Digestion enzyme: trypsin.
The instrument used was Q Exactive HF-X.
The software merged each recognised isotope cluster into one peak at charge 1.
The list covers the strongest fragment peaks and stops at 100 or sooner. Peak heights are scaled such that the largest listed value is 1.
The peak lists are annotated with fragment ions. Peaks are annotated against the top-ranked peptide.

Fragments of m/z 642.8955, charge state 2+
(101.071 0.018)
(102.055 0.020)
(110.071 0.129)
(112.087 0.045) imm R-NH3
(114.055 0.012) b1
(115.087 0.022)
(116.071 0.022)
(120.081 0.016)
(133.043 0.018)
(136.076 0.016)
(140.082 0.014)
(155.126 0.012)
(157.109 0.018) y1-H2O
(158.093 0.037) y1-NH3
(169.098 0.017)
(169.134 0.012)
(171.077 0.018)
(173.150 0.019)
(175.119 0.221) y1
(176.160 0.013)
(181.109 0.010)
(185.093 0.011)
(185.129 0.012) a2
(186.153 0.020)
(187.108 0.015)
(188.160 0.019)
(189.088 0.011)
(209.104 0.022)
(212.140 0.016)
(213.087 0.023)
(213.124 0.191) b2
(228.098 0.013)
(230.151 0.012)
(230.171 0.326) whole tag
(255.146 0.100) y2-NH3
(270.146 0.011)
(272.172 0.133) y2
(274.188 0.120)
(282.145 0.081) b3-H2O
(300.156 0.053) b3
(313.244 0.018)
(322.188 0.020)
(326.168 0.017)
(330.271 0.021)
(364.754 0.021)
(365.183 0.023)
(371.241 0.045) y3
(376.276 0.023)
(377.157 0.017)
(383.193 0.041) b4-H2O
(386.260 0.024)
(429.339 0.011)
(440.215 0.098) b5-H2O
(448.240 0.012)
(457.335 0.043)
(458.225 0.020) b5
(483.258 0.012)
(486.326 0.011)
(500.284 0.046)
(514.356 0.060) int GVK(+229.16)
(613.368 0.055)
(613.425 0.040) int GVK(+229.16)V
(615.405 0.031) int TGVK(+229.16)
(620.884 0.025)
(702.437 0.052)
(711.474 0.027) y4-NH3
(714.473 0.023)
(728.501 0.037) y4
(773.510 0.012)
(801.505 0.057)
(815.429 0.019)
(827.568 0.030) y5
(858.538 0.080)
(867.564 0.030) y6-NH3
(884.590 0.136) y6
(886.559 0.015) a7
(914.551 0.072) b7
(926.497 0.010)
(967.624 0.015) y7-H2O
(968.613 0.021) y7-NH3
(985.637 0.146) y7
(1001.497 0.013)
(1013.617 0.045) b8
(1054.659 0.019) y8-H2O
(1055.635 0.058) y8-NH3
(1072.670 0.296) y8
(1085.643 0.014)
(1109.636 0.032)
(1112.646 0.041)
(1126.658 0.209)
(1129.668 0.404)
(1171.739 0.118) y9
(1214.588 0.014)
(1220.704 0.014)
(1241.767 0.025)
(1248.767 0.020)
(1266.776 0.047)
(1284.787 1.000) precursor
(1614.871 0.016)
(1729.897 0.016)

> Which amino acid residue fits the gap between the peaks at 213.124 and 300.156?
With a residue mass of 87.032, serine (S) matches the gap of 87.032.

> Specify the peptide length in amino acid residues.
Number of residues: 10.

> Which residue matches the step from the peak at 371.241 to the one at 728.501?
They sit 357.260 apart, and that matches lysine (K) with a TMT 6/10/11-plex tag (residue mass 357.258).

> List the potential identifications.
#1 (+42.01)-AVSTGVK(+229.16)VPR (near certain)

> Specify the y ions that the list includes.
y1, y2, y3, y4, y5, y6, y7, y8 and y9.

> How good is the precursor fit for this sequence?
The computed m/z is 642.8955; the error is therefore 0.0 ppm.

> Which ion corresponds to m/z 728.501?
m/z 728.501 is labelled y4, which refers to the last 4 residues (KVPR), charge 1+.

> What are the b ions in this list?
b1, b2, b3, b5, b7 and b8.